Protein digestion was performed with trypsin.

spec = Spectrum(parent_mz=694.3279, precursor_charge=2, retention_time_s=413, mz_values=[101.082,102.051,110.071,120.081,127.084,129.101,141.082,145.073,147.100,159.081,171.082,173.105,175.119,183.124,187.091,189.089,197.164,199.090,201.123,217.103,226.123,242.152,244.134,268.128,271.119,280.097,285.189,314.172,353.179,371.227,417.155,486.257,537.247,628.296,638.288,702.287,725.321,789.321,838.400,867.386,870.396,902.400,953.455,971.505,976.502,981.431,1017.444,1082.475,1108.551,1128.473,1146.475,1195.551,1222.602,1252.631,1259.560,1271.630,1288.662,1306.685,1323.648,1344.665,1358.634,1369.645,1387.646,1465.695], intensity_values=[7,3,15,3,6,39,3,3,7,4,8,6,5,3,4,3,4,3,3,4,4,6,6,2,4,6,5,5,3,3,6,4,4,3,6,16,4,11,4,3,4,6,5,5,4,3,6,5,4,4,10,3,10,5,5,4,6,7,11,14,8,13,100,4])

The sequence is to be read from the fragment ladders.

Neutral precursor mass: 1386.641 Da, from m/z 694.3279 at charge 2+.

y series from the C-terminal end, starting value H2O + H+ (19.018):
y2 280.097: +261.079 = a gap (could be M(+15.99) + N, in either order)
y3 417.155: +137.058 = H
y? 702.287: +285.132 = a gap (could be E + R, or V + W, in either order)
y? 789.321: +87.034 = S
y? 902.400: +113.079 = L/I
y? 1146.475: +244.075 = a gap (could be D + E, or M(+15.99) + P, in either order)
y? 1259.560: +113.085 = L/I
From the final y ion to the whole peptide (MH+): 128.09 = K

The b ions, taken from the N-terminus, build up from a proton (1.007):
b? 371.227: +370.220 = an unassigned stretch
b? 486.257: +115.030 = D
b? 971.505: +485.248 = an unassigned stretch
b? 1222.602: +251.097 = a gap (could be H + N, in either order)
Mass difference, last b ion to MH+ minus H2O: 147.04 = M(+15.99)

The complement of y 1146.475 lies 129.05 from b 371.227: E
The complement of y 280.097 lies 114.04 from b 1222.602: N

From these steps alone: KLEDLS[gap 285.132]HNM[Oxidation]. L = Leu or Ile.

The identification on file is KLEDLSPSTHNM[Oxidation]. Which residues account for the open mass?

PST weighs 285.132, for the gap of 285.132.
The whole peptide comes to 1386.645 Da, against 1386.641 measured.

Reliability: secure, 99%
Marked peaks:
imm(H): 110.071
y2: 280.097
b3: 371.227
y3: 417.155
b4: 486.257
y6-64: 638.288
y6: 702.287
y7-64: 725.321
y7: 789.321
y8: 902.400
b9: 971.505
y10-64: 1082.475
y10-18: 1128.473
y10: 1146.475
b11: 1222.602
y11: 1259.560
prec: 1387.646